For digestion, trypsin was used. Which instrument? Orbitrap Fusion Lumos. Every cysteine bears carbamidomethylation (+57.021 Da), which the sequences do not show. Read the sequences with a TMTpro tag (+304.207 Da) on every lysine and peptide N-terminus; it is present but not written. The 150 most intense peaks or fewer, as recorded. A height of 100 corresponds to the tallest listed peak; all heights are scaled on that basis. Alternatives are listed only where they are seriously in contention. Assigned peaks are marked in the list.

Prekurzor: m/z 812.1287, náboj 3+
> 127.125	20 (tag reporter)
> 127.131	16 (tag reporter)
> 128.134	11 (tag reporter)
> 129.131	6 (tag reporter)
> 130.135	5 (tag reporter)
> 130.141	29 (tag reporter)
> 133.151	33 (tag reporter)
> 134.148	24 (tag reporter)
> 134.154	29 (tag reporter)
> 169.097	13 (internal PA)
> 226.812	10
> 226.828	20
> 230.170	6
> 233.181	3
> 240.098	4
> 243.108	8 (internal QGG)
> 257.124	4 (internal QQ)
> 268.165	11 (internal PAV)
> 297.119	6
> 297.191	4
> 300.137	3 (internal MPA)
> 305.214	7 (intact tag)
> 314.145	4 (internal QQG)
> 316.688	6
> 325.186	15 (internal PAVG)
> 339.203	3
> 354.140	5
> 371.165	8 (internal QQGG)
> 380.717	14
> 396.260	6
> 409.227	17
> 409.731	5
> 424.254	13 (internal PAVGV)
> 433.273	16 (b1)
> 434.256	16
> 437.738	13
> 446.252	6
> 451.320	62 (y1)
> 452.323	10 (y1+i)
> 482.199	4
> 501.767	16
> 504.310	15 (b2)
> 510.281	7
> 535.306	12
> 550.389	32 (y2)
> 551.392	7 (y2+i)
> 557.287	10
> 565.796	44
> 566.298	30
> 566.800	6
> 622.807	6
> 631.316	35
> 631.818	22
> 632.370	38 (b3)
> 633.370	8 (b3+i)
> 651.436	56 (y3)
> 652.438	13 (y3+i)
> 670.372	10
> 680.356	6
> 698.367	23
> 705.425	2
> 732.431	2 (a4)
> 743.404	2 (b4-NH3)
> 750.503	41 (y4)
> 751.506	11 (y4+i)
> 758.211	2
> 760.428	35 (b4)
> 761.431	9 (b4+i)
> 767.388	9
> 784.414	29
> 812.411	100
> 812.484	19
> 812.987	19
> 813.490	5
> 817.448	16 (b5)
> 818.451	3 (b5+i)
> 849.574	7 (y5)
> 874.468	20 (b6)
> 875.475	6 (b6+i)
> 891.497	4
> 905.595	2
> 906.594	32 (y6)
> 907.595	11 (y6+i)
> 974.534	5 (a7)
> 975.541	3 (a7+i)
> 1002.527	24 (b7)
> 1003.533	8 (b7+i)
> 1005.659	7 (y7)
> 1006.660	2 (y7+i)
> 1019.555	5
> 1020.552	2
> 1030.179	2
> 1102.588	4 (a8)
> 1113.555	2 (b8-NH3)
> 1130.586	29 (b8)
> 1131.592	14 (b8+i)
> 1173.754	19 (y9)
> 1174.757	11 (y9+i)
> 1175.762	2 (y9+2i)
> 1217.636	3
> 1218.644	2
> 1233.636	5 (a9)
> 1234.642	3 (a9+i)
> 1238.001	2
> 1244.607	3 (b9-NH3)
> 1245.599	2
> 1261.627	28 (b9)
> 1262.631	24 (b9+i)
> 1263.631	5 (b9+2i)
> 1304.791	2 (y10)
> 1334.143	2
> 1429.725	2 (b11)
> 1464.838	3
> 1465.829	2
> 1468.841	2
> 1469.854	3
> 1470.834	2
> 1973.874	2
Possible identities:
- QAQQGGQQMPAVGVVTVK (prob. 99%)
Modifications: only the fixed ones | Calculated monoisotopic mass: 2433.3659 Da | Error: -0.7 ppm | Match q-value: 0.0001